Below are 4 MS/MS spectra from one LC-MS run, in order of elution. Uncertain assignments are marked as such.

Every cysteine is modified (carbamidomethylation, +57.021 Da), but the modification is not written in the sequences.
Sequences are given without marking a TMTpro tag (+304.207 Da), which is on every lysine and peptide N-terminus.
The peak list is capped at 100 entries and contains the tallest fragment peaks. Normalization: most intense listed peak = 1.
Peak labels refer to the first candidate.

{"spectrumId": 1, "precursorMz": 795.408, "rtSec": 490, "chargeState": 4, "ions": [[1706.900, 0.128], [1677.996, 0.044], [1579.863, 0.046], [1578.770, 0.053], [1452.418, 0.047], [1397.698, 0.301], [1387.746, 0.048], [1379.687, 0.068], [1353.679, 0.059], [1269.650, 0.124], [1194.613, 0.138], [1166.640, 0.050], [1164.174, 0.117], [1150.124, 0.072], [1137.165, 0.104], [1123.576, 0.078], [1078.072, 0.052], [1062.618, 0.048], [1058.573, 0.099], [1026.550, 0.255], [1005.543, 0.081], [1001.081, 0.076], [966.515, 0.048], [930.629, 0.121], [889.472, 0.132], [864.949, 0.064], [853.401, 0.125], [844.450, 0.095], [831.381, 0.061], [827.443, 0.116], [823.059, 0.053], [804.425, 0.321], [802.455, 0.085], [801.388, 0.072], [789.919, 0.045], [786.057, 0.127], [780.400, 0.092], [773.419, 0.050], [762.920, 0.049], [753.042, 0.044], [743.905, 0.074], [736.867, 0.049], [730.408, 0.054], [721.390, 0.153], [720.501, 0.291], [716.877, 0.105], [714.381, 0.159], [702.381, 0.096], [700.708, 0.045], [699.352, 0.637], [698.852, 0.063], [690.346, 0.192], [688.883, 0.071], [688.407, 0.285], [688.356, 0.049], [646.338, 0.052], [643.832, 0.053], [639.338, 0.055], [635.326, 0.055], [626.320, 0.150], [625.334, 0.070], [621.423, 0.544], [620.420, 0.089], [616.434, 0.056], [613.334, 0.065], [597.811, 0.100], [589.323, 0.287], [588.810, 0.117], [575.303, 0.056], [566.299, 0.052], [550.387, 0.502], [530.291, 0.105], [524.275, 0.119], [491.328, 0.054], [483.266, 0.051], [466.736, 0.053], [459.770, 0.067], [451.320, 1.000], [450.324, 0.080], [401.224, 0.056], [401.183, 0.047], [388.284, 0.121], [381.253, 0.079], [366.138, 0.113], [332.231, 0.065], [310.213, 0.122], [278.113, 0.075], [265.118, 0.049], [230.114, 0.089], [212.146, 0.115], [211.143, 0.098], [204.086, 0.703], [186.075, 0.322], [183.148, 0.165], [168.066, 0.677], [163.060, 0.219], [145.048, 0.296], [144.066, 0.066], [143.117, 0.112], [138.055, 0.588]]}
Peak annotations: 451.32 (y1); 550.39 (y2); 621.42 (y3); 720.50 (y4); 930.63 (y6); 688.41 (b3); 802.46 (b4); 483.27 (b5^2); 1194.61 (b7); 597.81 (b7^2); 646.34 (b8^2); 588.81 (b7-H2O^2); 1387.75 (b9-NH3); 743.91 (b10-NH3^2); 138.06 (HexNAc fragment oxonium); 144.07 (HexNAc fragment oxonium); 168.07 (HexNAc-2H2O oxonium); 186.08 (HexNAc-H2O oxonium); 204.09 (HexNAc oxonium); 366.14 (HexHexNAc oxonium); 714.38 (Y4^4); 1062.62 (Y0^2); 1164.17 (Y1^2); 183.15 (PL-CO internal); 211.14 (PL internal); 230.11 (TQ internal); 265.12 (YT internal); 278.11 (NY internal); 310.21 (PLV internal)
Ranked matches:
1. FHVN[+1054.3700]YTQPLVAVK (90%)
Neutral mass: 3177.603 Da
Residues whose order the peaks leave open: F1-V3, T6-Q7

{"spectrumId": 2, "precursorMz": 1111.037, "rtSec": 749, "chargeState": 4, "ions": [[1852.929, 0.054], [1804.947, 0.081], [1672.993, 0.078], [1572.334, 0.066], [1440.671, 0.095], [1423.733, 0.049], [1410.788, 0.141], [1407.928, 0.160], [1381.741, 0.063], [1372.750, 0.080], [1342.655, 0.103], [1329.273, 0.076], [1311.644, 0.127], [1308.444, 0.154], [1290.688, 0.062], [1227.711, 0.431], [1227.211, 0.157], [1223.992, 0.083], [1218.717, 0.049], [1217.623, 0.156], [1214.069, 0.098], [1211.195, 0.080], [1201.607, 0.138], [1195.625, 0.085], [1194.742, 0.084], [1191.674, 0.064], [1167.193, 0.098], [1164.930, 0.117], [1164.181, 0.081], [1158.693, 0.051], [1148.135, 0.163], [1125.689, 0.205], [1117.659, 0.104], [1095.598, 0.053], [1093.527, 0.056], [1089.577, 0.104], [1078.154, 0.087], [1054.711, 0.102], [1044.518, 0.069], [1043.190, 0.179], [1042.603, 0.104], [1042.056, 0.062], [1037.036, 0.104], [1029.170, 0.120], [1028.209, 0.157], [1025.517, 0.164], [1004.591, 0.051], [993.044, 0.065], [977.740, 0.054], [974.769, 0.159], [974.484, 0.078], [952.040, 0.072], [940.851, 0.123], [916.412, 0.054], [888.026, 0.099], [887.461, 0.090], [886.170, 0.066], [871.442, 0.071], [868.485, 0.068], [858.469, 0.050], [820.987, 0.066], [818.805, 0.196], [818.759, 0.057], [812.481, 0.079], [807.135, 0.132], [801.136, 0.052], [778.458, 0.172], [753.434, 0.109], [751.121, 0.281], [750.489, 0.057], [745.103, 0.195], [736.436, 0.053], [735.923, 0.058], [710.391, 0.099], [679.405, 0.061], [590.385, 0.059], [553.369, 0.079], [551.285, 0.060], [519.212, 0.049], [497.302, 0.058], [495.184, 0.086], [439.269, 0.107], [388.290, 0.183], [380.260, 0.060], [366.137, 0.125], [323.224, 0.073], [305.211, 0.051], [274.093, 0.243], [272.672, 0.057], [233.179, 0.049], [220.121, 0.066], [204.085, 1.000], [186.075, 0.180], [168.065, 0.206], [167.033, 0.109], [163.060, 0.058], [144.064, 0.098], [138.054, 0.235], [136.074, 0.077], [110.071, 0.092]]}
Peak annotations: no assignments
Ranked matches: none found
Neutral mass: 4440.119 Da

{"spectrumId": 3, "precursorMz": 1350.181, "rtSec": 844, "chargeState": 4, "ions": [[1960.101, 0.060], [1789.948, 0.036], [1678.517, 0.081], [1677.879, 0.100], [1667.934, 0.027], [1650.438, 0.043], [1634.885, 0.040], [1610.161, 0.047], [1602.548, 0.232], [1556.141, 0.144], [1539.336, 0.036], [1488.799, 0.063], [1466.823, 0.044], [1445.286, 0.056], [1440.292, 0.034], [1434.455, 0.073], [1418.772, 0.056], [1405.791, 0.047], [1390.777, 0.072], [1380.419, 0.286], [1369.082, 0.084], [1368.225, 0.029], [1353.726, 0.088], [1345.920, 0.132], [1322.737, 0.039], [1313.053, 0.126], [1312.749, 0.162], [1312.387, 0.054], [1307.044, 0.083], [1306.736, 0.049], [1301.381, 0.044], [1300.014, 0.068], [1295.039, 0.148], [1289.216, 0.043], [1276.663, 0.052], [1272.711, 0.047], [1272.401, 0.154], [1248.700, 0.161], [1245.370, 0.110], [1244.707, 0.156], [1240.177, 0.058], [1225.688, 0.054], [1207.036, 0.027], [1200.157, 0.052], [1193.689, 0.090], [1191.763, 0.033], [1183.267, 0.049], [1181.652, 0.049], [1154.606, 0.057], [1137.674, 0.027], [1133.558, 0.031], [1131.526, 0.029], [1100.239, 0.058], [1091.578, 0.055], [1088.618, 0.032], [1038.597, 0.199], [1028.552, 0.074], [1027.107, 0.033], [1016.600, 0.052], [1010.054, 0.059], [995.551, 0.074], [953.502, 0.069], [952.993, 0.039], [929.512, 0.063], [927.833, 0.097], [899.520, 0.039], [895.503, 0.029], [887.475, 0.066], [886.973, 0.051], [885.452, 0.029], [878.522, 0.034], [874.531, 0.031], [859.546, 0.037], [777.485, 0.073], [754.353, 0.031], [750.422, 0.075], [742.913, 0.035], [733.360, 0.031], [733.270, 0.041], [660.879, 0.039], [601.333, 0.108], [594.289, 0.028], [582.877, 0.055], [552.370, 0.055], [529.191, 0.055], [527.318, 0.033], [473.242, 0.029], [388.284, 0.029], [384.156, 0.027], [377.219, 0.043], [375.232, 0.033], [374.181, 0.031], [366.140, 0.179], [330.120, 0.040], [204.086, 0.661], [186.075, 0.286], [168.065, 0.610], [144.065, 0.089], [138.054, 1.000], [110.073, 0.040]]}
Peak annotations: 375.23 (y3); 601.33 (y5); 1038.60 (y9); 1137.67 (y10); 1353.73 (y12); 1466.82 (y13); 1191.76 (b5); 1634.89 (y15-NH3); 1181.65 (b15-NH3^2); 1289.22 (b17-H2O^2); 138.05 (HexNAc fragment oxonium); 144.07 (HexNAc fragment oxonium); 168.07 (HexNAc-2H2O oxonium); 186.08 (HexNAc-H2O oxonium); 204.09 (HexNAc oxonium); 366.14 (HexHexNAc oxonium); 1244.71 (Y0^3); 1312.39 (Y1^3); 110.07 (Imm-H)
Ranked matches:
1. KLNN[+1663.6082]LTFLYLDHNALESVPLNLPESLR with an M+2 precursor (90%)
Neutral mass: 5396.695 Da (M+2 peak)
Residues whose order the peaks leave open: K1-L5, T6-A14, E16-S17, P19-L22, P23-E24, S25-R27

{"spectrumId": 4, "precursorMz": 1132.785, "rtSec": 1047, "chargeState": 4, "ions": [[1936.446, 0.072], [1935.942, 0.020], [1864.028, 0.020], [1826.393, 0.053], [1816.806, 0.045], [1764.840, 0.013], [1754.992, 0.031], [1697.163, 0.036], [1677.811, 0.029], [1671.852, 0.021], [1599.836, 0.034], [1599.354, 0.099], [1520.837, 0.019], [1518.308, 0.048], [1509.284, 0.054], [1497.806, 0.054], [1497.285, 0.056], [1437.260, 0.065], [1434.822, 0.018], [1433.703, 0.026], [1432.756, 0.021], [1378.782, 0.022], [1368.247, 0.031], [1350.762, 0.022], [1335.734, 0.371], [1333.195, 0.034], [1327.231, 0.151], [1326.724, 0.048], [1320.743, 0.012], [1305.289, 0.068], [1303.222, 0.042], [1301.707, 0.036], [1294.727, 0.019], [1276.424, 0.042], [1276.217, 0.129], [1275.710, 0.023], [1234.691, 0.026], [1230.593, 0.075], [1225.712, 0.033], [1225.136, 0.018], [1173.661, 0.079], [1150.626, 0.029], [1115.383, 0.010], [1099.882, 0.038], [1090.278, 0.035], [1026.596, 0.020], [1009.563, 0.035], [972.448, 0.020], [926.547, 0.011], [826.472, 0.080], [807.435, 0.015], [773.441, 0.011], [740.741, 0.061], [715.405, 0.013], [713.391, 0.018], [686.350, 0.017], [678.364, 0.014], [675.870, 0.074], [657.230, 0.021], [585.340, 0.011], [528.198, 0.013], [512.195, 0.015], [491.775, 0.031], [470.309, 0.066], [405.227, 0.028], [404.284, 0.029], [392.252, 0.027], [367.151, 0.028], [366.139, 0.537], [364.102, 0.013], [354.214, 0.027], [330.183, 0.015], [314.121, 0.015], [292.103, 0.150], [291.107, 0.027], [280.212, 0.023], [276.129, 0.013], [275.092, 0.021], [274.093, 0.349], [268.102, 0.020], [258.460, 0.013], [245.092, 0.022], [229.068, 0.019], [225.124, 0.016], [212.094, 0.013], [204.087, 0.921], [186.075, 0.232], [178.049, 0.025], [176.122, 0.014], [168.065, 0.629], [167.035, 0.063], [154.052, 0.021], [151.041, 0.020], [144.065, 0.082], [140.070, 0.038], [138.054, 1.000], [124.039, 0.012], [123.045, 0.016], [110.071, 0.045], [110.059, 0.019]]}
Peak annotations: 470.31 (y4); 585.34 (y5); 713.39 (y6); 826.47 (y7); 1026.60 (y9); 1173.66 (y10); 1320.74 (y11); 1520.84 (y13); 404.28 (b1); 1294.73 (b9); 1754.99 (b13); 354.21 (y3-NH3); 405.23 (y7-NH3^2); 1009.56 (y9-NH3); 715.41 (b4-H2O); 138.05 (HexNAc fragment oxonium); 144.07 (HexNAc fragment oxonium); 168.07 (HexNAc-2H2O oxonium); 186.08 (HexNAc-H2O oxonium); 204.09 (HexNAc oxonium); 274.09 (NeuAc-H2O oxonium); 292.10 (NeuAc oxonium); 366.14 (HexHexNAc oxonium); 512.20 (HexHexNAcFuc oxonium); 528.20 (Hex2HexNAc oxonium); 657.23 (HexHexNAcNeuAc oxonium); 1335.73 (Y1^2); 1437.26 (Y2^2); 1518.31 (Y3^2); 1599.35 (Y4^2)
Ranked matches:
1. VSN[+2059.7349]QTLSLFFTVLQDVPVR with an M+1 precursor (90%)
Neutral mass: 4527.111 Da (M+1 peak)
Residues whose order the peaks leave open: S2-L6, S7-L8, T11-V12, V16-R19

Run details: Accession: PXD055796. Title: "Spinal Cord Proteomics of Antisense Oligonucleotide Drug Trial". In terms of species, the sample is from Homo sapiens. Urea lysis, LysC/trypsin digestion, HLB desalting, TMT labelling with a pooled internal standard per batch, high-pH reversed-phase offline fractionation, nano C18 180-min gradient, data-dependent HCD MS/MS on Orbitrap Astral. The sample: run type: fraction series; material: spinal cord tissue; extract: high-pH reversed-phase peptide fraction; fraction: 24. The proteins were cleaved with trypsin. Instrument used: Orbitrap Astral. Fragmentation used: HCD.